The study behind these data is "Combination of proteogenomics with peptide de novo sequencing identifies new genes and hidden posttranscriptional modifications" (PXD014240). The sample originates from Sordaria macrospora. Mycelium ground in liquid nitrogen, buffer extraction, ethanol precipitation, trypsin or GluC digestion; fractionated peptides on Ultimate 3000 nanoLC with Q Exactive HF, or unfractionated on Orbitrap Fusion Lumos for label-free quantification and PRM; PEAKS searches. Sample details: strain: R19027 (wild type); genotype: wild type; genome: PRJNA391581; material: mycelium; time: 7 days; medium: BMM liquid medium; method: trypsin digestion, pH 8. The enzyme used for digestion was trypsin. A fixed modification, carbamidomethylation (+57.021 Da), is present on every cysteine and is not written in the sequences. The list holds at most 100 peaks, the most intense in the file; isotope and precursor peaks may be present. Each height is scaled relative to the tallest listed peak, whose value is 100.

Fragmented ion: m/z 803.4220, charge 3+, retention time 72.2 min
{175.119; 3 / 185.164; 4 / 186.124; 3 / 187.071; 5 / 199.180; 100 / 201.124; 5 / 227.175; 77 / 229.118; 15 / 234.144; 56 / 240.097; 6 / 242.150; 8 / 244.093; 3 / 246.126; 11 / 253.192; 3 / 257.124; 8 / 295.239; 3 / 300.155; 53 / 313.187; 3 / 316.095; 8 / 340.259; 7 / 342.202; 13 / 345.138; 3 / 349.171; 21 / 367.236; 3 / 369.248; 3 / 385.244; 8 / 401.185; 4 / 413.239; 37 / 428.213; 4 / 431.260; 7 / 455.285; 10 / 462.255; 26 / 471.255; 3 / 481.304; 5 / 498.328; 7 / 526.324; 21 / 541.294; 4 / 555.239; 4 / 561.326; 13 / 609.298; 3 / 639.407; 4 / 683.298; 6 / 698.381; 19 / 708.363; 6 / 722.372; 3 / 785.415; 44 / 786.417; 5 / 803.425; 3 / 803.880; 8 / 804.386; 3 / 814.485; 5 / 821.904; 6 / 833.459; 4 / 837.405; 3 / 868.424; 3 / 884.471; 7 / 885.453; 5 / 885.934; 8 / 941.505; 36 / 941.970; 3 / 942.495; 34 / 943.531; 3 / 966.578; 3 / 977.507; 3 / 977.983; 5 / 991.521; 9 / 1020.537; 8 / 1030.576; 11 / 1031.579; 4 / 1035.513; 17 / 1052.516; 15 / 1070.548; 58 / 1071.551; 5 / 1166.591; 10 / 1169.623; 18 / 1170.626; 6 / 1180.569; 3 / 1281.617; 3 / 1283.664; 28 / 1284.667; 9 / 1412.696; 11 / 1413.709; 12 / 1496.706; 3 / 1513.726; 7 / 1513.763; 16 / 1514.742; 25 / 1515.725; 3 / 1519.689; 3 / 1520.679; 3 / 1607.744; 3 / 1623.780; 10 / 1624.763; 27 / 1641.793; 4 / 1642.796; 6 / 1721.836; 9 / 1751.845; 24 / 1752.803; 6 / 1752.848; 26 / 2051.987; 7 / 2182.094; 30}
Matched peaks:
* 234.144 = y2 +SK
* 349.171 = y3 +D
* 462.255 = y4 +I
* 561.326 = y5 +V
* 698.381 = y6 +H
* 785.415 = y7 +S
* 884.471 = y8 +V
* 941.505 = y9 +G
* 471.255 = y9(2+)
* 1070.548 = y10 +E
* 1169.623 = y11 +V
* 1283.664 = y12 +N
* 1412.696 = y13 +E
* 1513.763 = y14 +T
* 1641.793 = y15 +Q
* 941.970 = y17(2+) +LQ
* 977.507 = y18(2+) +A
* 2182.094 = y20 +LD
* 227.175 = b2 +LL
* 340.259 = b3 +L
* 455.285 = b4 +D
* 526.324 = b5 +A
* 639.407 = b6 +L
* 1496.706 = y14-NH3
* 1623.780 = y15-H2O
* 1624.763 = y15-NH3
* 1751.845 = y16-H2O
* 2051.987 = y19-NH3
* 199.180 = a2
* 498.328 = a5
* 803.425 = parent(3+)
* 187.071 = int. DA
* 201.124 = int. LD-CO
* 229.118 = int. LD
* 242.150 = int. LQ
* 244.093 = int. EN
* 257.124 = int. QQ
* 300.155 = int. LDA
* 313.187 = int. ALQ
* 342.202 = int. LLD
* 345.138 = int. TEN
* 413.239 = int. LLDA
* 428.213 = int. DALQ
* 786.417 = y7 isotope
* 1071.551 = y10 isotope
* 1170.626 = y11 isotope
* 1284.667 = y12 isotope
* 1413.709 = y13 isotope
* 1642.796 = y15 isotope
* 1752.848 = y16-H2O isotope
Call: LLLDALQQTENVEGVSHVIDSK - probable
PTMs: none
Monoisotopic mass: 2407.2595 Da
Error: -6.3 ppm
Intensity explained: 74%
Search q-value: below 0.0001
Protein's organism: Sordaria macrospora
Residues the ladder does not order: S21-K22